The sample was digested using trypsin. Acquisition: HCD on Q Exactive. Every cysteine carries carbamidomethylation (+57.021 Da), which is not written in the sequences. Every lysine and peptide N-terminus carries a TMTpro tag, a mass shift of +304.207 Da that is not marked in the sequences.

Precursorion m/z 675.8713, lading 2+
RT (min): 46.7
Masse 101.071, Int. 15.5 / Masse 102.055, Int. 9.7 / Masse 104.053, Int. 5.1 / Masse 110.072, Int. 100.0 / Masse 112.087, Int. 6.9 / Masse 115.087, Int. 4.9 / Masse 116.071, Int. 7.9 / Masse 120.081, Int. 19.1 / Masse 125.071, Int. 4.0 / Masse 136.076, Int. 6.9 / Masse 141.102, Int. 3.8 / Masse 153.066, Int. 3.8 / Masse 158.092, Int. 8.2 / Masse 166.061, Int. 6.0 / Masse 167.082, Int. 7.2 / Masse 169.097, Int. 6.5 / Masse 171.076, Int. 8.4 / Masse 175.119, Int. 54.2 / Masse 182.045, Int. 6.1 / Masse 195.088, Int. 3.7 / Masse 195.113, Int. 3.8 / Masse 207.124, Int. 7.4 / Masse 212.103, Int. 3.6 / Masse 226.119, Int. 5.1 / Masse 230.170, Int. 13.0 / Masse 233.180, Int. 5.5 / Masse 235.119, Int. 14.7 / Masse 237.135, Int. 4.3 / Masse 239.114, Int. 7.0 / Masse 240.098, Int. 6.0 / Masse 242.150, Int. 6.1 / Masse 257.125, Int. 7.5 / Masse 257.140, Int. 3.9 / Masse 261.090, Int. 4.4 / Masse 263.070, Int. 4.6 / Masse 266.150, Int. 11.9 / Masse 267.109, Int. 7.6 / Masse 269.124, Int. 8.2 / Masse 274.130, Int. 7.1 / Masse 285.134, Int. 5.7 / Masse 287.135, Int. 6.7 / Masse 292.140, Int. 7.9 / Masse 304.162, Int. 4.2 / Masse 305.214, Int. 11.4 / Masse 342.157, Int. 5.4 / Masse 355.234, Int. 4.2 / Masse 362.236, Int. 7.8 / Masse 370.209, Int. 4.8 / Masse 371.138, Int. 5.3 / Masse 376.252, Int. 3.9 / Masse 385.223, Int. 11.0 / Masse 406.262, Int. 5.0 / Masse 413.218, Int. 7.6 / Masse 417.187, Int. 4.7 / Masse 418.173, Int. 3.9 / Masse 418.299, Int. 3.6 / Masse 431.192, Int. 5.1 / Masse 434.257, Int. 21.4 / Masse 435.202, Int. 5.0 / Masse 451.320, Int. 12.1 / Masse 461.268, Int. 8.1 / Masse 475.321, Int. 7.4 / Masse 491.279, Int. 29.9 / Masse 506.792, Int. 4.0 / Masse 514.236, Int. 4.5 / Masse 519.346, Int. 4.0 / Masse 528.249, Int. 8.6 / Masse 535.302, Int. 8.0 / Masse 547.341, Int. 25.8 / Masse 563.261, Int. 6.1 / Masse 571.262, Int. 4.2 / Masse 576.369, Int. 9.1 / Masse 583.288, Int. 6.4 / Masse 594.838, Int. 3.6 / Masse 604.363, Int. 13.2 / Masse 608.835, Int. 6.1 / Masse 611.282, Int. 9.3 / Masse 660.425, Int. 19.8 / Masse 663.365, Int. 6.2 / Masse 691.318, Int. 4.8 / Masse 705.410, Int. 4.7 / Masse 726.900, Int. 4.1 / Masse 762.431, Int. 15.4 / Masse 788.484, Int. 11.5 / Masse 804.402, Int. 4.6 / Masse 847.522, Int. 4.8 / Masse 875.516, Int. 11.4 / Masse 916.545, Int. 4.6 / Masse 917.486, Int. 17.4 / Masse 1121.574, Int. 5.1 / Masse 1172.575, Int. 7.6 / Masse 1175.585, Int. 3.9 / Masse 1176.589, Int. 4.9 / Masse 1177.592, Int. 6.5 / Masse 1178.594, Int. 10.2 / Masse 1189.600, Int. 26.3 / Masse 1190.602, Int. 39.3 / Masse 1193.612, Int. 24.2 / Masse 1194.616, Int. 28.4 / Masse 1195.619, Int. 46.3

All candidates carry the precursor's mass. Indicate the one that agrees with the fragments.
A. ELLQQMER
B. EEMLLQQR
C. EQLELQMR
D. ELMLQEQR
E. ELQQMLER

Choose A, ELLQQMER.

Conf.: confident, 99%
Peak annotations:
| m/z | ion |
|---|---|
| 101.071 | immonium Q |
| 102.055 | immonium E |
| 104.053 | immonium M |
| 112.087 | immonium R-17 |
| 158.092 | y1-17 |
| 175.119 | y1 |
| 287.135 | y2-17 |
| 304.162 | y2 |
| 305.214 | tag ion |
| 355.234 | int(LLQ) |
| 370.209 | int(LQQ) |
| 406.262 | a1 |
| 417.187 | y3-18 |
| 418.173 | y3-17 |
| 434.257 | b1 |
| 435.202 | y3 |
| 519.346 | a2 |
| 547.341 | b2 |
| 563.261 | y4 |
| 660.425 | b3 |
| 691.318 | y5 |
| 788.484 | b4 |
| 804.402 | y6 |
| 916.545 | b5 |
| 917.486 | y7 |